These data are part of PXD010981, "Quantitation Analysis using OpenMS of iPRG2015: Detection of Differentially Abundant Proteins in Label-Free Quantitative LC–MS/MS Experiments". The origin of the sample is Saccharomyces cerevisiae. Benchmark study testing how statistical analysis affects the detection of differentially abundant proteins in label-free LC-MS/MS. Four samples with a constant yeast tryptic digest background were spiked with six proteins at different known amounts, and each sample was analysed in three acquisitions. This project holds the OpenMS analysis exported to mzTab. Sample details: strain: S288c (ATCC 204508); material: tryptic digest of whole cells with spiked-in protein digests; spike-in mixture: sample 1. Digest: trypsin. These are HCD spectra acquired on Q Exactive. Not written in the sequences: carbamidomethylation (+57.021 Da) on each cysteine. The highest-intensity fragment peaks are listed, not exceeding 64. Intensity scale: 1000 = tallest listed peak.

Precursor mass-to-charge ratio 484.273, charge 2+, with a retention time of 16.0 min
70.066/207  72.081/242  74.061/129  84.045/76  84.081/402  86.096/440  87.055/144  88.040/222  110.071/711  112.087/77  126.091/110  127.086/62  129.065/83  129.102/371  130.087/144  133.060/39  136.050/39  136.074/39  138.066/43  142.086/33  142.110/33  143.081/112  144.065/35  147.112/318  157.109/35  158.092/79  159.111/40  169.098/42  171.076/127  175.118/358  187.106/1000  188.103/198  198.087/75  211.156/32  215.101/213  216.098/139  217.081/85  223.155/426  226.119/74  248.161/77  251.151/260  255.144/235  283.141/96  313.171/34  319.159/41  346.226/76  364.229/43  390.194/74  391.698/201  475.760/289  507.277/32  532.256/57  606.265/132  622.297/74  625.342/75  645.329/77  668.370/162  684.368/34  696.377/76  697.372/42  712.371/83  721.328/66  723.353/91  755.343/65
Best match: unknown